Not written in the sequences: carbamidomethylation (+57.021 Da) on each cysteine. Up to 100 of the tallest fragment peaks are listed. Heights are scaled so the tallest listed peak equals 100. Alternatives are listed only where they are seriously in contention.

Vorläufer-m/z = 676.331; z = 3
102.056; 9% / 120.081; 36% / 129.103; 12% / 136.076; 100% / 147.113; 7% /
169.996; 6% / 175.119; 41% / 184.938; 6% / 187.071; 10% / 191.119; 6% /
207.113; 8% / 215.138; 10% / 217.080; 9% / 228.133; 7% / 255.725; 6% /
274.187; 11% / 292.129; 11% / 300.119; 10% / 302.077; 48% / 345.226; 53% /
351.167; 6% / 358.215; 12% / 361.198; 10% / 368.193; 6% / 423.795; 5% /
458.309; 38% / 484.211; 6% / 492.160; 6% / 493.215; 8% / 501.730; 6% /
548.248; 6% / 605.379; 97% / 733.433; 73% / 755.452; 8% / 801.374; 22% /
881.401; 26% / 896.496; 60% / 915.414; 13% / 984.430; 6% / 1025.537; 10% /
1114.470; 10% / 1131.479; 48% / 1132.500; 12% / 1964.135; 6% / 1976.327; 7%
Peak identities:
175.119: y1+ +R
274.187: y2+ +V
345.226: y3+ +A
458.309: y4+ +I
605.379: y5+ +F
733.433: y6+ +Q
896.496: y7+ +Y
1025.537: y8+ +E
801.374: b7+
915.414: b8+ +N
501.730: b9++ +S
1131.479: b10+ +E
191.119: b3-H2O++
984.430: b9-H2O+
493.215: b9-NH3++
1114.470: b10-NH3+
102.056: a1+
215.138: a2+
217.080: internal-SE
292.129: internal-YQ
120.081: Imm-F
136.076: Imm-Y
Suggested sequence: ELRDETGNSEYQFIAVR
Estimated probability: 99%
Modified residues: none; Chemical formula: C87H135N25O31; Monoisotopic mass: 2025.9756 Da; Order not fixed by the main ion series: E1-G7

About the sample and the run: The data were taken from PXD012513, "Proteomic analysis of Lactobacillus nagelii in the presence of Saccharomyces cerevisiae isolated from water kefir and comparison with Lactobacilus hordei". Label-free proteomics of water kefir lactic acid bacteria (Lactobacillus nagelii and Lactobacillus hordei) grown alone or in co-culture with Saccharomyces cerevisiae, to predict metabolic exchange between bacteria and yeast. Cultures were grown in water kefir medium for 10 h in triplicate; this dataset holds a single-culture L. hordei run. The sample: organism: Liquorilactobacillus hordei; strain: TMW 1.1822; material: whole culture cells; treatment: none (single culture); time: 10 hour; medium: water kefir medium. Peptides were produced with trypsin as the protease. Measured on Q Exactive HF (HCD).